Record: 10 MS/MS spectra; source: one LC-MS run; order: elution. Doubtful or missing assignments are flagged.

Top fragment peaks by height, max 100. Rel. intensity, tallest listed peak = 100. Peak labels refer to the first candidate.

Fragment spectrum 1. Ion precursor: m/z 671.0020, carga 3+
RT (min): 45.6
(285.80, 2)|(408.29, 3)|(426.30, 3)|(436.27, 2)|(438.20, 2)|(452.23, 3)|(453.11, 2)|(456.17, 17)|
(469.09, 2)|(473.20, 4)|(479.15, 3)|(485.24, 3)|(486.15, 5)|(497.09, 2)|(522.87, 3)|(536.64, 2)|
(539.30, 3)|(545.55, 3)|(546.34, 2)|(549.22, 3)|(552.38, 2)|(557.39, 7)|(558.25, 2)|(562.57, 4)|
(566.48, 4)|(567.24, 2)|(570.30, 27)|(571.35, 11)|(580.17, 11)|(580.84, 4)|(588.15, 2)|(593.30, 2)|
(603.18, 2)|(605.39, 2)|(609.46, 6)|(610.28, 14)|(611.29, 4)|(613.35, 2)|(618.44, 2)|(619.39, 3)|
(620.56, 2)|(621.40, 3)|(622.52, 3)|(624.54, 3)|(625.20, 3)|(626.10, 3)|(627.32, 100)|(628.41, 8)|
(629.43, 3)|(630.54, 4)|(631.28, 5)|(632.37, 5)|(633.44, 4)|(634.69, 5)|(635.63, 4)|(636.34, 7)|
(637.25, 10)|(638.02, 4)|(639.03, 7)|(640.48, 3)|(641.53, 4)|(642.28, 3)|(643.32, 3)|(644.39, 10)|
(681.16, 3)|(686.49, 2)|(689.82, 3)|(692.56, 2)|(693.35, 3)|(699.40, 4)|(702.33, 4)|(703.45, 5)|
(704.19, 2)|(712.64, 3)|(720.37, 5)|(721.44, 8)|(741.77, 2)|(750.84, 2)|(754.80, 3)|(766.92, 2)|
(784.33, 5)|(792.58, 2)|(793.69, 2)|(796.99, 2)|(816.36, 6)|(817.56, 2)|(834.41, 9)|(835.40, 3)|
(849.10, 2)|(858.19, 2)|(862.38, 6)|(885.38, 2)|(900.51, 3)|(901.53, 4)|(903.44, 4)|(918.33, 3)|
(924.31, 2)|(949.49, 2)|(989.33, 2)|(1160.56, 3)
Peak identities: 473.20 (y4), 570.30 (y5), 834.41 (y7), 720.37 (b6), 918.33 (b8), 721.44 (b13²⁺), 456.17 (y4-NH3), 637.25 (y12-H2O²⁺), 580.17 (b11-H2O²⁺), 571.35 (y5+i), 835.40 (y7+i)
Proposed sequence: [Formyl]-KNNTYAPTATSYTPNLAR
Match confidence: 0.45
Lower-ranked matches: K[Formyl]NNTYAPTATSYTPNLAR [0.35]; KNNT[Formyl]YAPTATSYTPNLAR [0.05]
Too few site-determining ions to place the modification firmly.

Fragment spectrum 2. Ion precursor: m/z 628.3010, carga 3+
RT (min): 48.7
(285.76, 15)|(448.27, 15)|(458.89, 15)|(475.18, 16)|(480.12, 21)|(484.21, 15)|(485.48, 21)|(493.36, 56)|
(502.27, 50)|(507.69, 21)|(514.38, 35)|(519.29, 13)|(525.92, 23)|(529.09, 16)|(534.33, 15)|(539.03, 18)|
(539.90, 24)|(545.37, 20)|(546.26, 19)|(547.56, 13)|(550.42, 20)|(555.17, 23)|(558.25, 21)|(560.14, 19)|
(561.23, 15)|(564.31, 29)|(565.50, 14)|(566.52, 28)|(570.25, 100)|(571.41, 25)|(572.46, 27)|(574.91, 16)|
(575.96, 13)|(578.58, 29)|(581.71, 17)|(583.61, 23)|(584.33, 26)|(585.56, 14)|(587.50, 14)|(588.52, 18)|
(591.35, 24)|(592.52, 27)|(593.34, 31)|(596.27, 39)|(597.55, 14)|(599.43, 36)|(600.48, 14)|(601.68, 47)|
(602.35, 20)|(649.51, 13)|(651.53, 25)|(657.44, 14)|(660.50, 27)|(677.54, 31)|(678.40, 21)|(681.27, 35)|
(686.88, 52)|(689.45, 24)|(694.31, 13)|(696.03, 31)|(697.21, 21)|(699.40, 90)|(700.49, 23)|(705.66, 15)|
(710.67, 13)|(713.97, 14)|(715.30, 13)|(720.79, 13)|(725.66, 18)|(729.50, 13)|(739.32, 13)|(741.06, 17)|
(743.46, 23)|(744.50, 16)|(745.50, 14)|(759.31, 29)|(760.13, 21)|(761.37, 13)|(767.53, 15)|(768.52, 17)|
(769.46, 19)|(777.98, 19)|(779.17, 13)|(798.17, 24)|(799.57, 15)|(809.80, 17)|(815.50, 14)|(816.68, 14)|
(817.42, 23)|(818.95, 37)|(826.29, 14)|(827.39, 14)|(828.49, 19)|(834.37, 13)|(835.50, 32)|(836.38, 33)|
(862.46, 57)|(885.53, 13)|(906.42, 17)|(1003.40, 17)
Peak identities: 570.25 (y5), 699.40 (y6), 862.46 (y7), 525.92 (y9²⁺), 660.50 (y12²⁺), 696.03 (y13²⁺), 493.36 (b4), 564.31 (b5), 657.44 (b12²⁺), 502.27 (b10-H2O²⁺), 475.18 (b4-H2O or y8²⁺), 565.50 (b5+i), 571.41 (y5+i), 700.49 (y6+i)
Proposed sequence: NNTYAPTATSYT[Formyl]PNLAR
Match confidence: 0.90
Elemental formula: C81H123N23O29 | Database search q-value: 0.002

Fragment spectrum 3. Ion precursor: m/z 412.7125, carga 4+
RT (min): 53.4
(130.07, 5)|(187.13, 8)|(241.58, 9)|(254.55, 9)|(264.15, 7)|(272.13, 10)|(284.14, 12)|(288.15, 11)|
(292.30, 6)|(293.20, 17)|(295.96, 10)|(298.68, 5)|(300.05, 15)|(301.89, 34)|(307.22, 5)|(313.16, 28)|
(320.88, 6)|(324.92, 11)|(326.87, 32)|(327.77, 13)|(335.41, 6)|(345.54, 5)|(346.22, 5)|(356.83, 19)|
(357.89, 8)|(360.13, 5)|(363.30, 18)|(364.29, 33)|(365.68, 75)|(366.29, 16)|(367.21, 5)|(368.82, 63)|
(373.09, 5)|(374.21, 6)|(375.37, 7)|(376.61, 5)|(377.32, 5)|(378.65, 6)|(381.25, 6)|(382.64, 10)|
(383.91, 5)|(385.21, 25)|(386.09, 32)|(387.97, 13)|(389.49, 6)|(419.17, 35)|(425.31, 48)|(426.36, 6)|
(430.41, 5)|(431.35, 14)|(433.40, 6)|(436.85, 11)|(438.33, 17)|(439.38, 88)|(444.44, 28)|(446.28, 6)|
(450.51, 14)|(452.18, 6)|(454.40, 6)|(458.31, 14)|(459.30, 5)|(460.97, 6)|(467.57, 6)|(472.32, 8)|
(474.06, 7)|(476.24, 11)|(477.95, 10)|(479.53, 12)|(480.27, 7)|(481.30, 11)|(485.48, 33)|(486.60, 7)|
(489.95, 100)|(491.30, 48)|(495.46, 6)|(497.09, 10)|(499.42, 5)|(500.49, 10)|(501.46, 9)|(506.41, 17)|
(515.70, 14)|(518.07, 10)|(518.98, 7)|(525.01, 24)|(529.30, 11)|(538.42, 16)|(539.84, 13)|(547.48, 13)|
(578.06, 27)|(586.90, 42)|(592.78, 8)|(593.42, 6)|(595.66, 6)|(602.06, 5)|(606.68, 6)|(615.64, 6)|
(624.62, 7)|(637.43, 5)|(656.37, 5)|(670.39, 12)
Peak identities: 446.28 (y4), 365.68 (y6²⁺), 439.38 (y7²⁺), 489.95 (y8²⁺), 547.48 (y9²⁺), 458.31 (b3), 670.39 (b5), 386.09 (b6²⁺), 459.30 (b3+i)
Proposed sequence: [Carbamidomethyl]-IWTPDTFFHNGKK
Match confidence: 0.65
Lower-ranked matches: anything else [0.35]

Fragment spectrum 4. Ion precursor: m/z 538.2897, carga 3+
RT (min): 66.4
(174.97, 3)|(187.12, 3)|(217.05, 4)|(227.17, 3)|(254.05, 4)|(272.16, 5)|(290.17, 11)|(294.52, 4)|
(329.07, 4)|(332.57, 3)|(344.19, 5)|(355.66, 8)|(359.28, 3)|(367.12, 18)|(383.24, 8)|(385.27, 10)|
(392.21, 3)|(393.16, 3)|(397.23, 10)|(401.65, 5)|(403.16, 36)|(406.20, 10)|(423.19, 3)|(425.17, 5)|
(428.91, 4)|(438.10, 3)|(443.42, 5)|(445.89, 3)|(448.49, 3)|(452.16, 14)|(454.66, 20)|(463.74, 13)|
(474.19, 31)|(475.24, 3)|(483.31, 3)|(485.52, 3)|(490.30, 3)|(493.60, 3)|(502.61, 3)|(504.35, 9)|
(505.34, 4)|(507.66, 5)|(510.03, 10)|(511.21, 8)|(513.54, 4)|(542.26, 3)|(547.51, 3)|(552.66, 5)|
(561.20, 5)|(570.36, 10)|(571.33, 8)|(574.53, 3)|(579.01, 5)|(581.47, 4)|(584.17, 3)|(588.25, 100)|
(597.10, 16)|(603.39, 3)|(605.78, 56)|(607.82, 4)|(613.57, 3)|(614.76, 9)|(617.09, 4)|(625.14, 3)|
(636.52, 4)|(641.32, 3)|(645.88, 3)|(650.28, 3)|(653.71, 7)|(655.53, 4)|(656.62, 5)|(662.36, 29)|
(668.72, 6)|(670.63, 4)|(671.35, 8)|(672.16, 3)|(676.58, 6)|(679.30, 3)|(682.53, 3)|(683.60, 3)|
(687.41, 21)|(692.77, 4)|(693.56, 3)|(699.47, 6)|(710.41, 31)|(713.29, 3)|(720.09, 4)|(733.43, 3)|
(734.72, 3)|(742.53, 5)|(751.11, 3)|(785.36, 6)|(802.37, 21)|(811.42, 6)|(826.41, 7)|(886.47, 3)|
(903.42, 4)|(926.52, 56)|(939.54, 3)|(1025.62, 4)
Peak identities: 290.17 (y2), 403.16 (y3), 474.19 (y4), 588.25 (y5), 687.41 (y6), 802.37 (y7), 401.65 (y7²⁺), 903.42 (y8), 452.16 (y8²⁺), 614.76 (y11²⁺), 671.35 (y12²⁺), 385.27 (b3), 710.41 (b6), 355.66 (b6²⁺), 811.42 (b7), 406.20 (b7²⁺), 926.52 (b8), 463.74 (b8²⁺), 1025.62 (b9), 605.78 (b11²⁺), 397.23 (b7-H2O²⁺), 454.66 (b8-H2O²⁺), 504.35 (b9-H2O²⁺), 570.36 (b10²⁺ or y5-H2O), 662.36 (b12²⁺ or y12-H2O²⁺), 475.24 (y4+i)
Proposed sequence: [Carbamidomethyl]-ITIPDLTDVNAIDR
Match confidence: 0.70
Lower-ranked matches: anything else [0.30]

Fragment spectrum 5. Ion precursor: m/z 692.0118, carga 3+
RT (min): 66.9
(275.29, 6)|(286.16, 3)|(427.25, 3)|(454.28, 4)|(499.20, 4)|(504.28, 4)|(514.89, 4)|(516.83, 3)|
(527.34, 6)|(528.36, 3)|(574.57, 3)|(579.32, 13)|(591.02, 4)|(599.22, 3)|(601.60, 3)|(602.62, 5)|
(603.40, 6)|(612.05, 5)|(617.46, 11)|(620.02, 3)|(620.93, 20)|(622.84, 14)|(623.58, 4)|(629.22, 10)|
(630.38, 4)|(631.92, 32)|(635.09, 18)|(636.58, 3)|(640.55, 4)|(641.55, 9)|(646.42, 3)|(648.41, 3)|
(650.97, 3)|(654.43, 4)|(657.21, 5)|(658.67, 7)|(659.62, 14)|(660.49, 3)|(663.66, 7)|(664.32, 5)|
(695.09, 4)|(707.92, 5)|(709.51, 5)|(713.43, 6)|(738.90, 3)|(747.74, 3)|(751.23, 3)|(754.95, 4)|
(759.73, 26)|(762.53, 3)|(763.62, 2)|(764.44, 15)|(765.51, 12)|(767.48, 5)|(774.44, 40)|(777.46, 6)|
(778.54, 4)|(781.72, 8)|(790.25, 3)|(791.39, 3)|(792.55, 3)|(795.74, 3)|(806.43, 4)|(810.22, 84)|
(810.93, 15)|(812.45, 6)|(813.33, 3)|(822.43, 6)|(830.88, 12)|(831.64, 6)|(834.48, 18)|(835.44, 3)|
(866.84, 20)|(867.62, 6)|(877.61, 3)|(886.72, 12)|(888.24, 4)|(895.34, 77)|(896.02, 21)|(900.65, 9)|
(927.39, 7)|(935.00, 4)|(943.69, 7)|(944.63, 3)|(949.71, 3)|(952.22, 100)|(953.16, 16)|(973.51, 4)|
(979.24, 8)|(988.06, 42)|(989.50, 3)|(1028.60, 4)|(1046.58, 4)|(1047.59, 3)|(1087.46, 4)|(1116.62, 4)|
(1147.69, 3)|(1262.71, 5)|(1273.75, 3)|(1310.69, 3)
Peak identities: 275.29 (y2), 504.28 (y4), 617.46 (y5), 764.44 (y6), 927.39 (y7), 1262.71 (y10), 631.92 (y10²⁺), 774.44 (y12²⁺), 830.88 (y13²⁺), 895.34 (y14²⁺), 952.22 (y15²⁺), 988.06 (y16²⁺), 286.16 (b3), 527.34 (b5), 713.43 (b6), 812.45 (b7), 1046.58 (b9), 1310.69 (b11), 900.65 (b15²⁺), 622.84 (y10-H2O²⁺), 979.24 (y16-H2O²⁺), 528.36 (b5+i), 813.33 (b7+i), 1047.59 (b9+i)
Proposed sequence: VADQLWVPDTYFLNDKK with a sodium ion in place of a proton (+21.982 Da) (unlocalised)
Match confidence: 0.90

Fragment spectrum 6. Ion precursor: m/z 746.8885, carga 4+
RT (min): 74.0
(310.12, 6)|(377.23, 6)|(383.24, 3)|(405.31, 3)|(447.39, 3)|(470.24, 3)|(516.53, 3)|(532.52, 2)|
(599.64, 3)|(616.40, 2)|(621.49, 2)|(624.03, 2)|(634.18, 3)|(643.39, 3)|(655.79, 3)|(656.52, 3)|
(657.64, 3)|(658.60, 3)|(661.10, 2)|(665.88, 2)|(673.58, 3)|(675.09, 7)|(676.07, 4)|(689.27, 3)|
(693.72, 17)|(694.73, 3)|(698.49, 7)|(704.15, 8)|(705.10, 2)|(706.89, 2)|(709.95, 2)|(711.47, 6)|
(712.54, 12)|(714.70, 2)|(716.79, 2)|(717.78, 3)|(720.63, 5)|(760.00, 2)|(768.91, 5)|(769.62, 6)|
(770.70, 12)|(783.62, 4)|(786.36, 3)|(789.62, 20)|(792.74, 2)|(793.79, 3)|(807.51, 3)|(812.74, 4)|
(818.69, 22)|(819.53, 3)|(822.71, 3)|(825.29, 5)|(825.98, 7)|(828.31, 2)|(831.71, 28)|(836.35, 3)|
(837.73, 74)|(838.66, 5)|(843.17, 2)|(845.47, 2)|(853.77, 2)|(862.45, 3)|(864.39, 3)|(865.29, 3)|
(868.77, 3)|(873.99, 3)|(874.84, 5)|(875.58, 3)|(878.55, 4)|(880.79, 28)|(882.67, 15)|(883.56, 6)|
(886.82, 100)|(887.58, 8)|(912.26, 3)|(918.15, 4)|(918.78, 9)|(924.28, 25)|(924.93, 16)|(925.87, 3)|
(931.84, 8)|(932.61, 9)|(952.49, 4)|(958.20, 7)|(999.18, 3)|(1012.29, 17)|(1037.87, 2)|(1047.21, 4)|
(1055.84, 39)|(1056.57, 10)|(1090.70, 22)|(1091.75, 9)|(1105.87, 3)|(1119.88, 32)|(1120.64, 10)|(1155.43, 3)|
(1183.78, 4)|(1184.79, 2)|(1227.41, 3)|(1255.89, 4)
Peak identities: none made
Proposed sequence: unknown

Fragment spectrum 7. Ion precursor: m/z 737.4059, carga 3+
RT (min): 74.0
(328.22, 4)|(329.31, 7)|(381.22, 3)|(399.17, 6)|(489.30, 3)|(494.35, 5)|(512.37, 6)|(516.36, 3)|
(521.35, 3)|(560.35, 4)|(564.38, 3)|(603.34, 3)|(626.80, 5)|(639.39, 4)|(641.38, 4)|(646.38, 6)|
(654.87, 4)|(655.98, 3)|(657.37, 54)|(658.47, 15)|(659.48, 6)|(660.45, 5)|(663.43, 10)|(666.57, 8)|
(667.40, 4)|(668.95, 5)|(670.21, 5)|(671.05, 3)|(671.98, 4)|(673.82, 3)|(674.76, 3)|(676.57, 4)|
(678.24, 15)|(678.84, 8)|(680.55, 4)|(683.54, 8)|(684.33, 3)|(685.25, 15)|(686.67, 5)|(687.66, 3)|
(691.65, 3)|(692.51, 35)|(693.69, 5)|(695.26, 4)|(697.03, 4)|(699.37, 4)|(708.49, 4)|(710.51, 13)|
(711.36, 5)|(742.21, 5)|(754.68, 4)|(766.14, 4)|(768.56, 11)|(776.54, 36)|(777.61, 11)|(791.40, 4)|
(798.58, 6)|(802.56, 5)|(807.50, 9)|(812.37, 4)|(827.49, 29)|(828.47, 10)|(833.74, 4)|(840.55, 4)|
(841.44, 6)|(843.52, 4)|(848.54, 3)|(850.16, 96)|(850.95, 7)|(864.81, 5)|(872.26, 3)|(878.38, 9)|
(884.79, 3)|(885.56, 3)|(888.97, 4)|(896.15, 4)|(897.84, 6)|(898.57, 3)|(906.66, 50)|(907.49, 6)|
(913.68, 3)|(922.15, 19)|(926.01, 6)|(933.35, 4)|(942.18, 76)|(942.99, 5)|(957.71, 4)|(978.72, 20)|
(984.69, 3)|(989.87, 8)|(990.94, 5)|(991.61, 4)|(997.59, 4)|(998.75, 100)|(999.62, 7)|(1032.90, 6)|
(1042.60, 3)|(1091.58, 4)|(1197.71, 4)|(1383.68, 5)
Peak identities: 489.30 (y5), 560.35 (y6), 657.37 (y7), 827.49 (y9), 776.54 (y14²⁺), 850.16 (y15²⁺), 906.66 (y16²⁺), 942.18 (y17²⁺), 998.75 (y18²⁺), 328.22 (b3), 399.17 (b4), 512.37 (b5), 1197.71 (b10), 1383.68 (b11), 692.51 (b11²⁺), 639.39 (y7-H2O), 710.51 (y8-H2O), 494.35 (b5-H2O), 683.54 (b11-H2O²⁺), 768.56 (b13-H2O²⁺), 989.87 (y18-H2O²⁺ or y18-NH3²⁺), 658.47 (y7+i), 828.47 (y9+i)
Proposed sequence: TLLALFTDH[Carbamidomethyl]QWVAPAVATAK
Match confidence: 0.55
Lower-ranked matches: TLLALFTD[Carbamidomethyl]HQWVAPAVATAK [0.15]; anything else [0.30]
Too few site-determining ions to place the modification firmly.

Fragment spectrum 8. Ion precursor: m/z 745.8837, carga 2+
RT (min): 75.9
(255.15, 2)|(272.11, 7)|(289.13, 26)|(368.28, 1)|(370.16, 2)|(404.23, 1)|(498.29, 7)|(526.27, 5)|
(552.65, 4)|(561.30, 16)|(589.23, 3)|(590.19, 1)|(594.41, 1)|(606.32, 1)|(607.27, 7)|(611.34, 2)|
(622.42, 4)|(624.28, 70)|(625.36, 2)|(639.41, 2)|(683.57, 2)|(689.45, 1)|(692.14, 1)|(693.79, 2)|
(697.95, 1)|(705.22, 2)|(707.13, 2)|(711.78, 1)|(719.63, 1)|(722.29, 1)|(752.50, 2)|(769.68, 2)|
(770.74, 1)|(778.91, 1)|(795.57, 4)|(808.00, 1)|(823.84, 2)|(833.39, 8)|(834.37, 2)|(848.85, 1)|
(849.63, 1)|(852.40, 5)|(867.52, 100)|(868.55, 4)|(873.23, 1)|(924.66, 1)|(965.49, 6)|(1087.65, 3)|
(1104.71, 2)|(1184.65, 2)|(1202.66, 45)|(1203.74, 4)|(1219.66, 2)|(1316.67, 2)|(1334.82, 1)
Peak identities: 289.13 (y2), 404.23 (y3), 624.28 (y5), 852.40 (y7), 965.49 (y8), 561.30 (y9²⁺), 255.15 (b2), 526.27 (b4), 639.41 (b5), 752.50 (b6), 867.52 (b7), 1087.65 (b9), 1202.66 (b10), 1316.67 (b11), 272.11 (y2-NH3), 607.27 (y5-NH3), 622.42 (b5-NH3), 498.29 (a4), 625.36 (y5+i), 868.55 (b7+i), 1203.74 (b10+i)
Proposed sequence: [Formyl]-ILDRLLDGYDNR
Match confidence: 0.85
Lower-ranked matches: anything else [0.15]
Elemental formula: C64H103N19O22 | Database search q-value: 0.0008

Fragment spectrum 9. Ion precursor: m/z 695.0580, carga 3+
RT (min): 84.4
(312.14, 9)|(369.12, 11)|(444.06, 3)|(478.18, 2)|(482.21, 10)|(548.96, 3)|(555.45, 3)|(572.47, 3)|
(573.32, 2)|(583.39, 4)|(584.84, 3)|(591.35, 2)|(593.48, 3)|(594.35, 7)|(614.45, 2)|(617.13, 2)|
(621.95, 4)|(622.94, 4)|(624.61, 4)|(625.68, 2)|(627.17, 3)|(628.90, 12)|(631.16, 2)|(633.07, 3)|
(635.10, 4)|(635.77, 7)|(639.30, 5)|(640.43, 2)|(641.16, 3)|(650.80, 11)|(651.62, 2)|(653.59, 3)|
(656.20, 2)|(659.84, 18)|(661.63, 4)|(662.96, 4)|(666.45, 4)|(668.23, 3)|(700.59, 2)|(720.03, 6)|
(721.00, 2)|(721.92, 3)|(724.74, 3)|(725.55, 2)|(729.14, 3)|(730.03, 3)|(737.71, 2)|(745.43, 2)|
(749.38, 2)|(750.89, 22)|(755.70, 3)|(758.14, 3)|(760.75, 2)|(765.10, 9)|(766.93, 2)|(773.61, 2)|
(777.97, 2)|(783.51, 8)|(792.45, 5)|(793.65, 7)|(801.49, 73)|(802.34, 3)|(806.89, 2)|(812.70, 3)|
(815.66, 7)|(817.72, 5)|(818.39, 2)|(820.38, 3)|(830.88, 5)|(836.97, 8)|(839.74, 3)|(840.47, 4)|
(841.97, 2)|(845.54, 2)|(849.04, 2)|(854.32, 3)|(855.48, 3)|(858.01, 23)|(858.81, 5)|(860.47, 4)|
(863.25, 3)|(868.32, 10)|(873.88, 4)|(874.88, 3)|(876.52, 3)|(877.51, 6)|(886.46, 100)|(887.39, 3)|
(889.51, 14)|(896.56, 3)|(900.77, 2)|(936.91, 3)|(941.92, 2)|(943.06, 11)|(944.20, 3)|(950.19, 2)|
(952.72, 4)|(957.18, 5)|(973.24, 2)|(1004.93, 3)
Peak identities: 650.80 (y11²⁺), 750.89 (y13²⁺), 801.49 (y14²⁺), 858.01 (y15²⁺), 886.46 (y16²⁺), 943.06 (y17²⁺), 312.14 (b3), 369.12 (b4), 482.21 (b5), 583.39 (b6), 783.51 (b8), 896.56 (b9), 889.51 (b17-H2O²⁺)
Proposed sequence: [Formyl]-VALGITTVLTMTTINTHLR
Match confidence: 0.85
Lower-ranked matches: anything else [0.15]
Elemental formula: C91H159N25O28S | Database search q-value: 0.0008

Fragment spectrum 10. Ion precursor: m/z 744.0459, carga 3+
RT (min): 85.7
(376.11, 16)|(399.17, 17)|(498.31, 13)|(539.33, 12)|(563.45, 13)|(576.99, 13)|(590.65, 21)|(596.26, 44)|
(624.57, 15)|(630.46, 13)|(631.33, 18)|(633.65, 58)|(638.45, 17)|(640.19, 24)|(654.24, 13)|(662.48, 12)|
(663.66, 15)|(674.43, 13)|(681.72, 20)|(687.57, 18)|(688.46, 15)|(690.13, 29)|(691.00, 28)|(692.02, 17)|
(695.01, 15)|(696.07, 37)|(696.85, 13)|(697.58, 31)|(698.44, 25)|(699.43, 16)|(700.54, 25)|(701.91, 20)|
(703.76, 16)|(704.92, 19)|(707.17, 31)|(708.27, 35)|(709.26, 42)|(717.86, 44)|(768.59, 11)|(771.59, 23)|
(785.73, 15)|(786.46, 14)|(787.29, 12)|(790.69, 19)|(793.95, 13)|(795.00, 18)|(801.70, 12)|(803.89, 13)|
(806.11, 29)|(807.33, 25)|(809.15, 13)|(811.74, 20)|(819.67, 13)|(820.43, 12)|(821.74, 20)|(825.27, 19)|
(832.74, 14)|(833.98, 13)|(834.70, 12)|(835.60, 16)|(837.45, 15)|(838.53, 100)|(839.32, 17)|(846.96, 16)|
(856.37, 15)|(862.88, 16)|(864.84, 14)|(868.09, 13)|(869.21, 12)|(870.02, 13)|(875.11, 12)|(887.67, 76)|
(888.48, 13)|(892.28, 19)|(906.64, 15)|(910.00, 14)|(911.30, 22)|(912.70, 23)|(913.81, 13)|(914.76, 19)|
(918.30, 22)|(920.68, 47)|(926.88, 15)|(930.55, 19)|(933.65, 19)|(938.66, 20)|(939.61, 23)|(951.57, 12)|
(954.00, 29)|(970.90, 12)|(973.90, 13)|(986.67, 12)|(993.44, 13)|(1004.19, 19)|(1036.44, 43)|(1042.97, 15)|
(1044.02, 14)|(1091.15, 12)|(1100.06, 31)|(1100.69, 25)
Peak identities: 376.11 (y3), 539.33 (y4), 596.26 (y5), 838.53 (y7), 951.57 (y8), 825.27 (b8), 708.27 (b7-H2O or y6-NH3)
Proposed sequence: [Formyl]-VPEGDVTVILNNLLEGYDNK
Match confidence: 0.35
Lower-ranked matches: anything else [0.65]

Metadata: Organisms in this study: Mus musculus and Rattus norvegicus. The sample: material: brain membrane fraction; treatment: affinity purification with anti-GBRA1; method: Orbitrap Elite, CID top10. The proteins underwent trypsin digestion. MS2 resolution: low (0.5 m/z tolerance).